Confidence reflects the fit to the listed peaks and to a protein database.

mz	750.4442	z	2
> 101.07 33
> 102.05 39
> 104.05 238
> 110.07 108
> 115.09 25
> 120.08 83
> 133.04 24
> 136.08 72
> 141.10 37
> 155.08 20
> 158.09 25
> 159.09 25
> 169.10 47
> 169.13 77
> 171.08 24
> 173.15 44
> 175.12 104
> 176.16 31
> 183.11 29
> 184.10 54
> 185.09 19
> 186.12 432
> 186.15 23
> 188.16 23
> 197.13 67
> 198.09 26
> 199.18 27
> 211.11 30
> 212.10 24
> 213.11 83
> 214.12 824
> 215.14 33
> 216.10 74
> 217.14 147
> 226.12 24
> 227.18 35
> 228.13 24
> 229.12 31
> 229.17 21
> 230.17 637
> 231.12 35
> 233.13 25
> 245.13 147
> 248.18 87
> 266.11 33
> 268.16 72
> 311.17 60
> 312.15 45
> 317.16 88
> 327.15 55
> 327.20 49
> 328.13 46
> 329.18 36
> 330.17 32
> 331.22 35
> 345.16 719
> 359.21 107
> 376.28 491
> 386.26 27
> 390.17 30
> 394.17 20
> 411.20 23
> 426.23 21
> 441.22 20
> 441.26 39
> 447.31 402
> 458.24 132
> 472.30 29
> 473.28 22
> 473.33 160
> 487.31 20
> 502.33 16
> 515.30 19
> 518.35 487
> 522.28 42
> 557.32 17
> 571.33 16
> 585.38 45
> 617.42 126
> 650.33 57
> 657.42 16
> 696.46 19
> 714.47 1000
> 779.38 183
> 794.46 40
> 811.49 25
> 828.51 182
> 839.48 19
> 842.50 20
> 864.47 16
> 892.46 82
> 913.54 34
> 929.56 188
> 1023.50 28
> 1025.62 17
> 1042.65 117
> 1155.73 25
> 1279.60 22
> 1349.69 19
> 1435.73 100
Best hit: NVMILTNPVAAK[TMT6plex]
Estimated probability: 99%
Could also be: none close
PTMs: a TMT 6/10/11-plex tag on K12
Elemental formula: C64[13C]4H119N16[15N]O18S
Theoretical neutral mass: 1498.8744 Da
Cleavages seen: 10 of 11
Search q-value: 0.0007
Source protein: Testin (TES, Q9UGI8)
Location: 90-101
Protein's organism: Homo sapiens
Observed mass: 1498.874 Da
Stretches of unproven order: N1-V2
Identified fragments: {"imm M": 104.05, "internal-PV-28": 169.13, "a2": 186.12, "internal-PV": 197.13, "internal-TN-18": 198.09, "internal-IL-28": 199.18, "internal-NP": 212.10, "b2": 214.12, "internal-LT": 215.14, "internal-TN": 216.10, "internal-MI-28": 217.14, "internal-IL": 227.18, "tag ion": 230.17, "internal-VM": 231.12, "internal-MI": 245.13, "internal-PVA": 268.16, "internal-NPV": 311.17, "a3": 317.16, "b3-18": 327.15, "b3-17": 328.13, "internal-LTN": 329.18, "b3": 345.16, "y1": 376.28, "internal-LTNP": 426.23, "b4-17": 441.22, "y2": 447.31, "b4": 458.24, "y3": 518.35, "b5": 571.33, "y4": 617.42, "y5": 714.47, "y6-17": 811.49, "y6": 828.51, "y7": 929.56, "y8-17": 1025.62, "y8": 1042.65, "y9": 1155.73}

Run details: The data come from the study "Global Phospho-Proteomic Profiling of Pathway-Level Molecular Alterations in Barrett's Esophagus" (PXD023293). Origin (species): Homo sapiens. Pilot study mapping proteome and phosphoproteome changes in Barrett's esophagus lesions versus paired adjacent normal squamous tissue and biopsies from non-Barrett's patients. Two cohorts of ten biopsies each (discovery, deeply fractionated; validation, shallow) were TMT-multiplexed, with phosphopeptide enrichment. Sample conditions: material: esophageal biopsy; multiplexed: Barrett's esophagus, paired adjacent normal and non-Barrett's control biopsies. Protease for the digest: trypsin. Mass spectrometer: Q Exactive HF-X. The peak lists were processed by MaxQuant, which moves fragments of known charge to their 1+ m/z.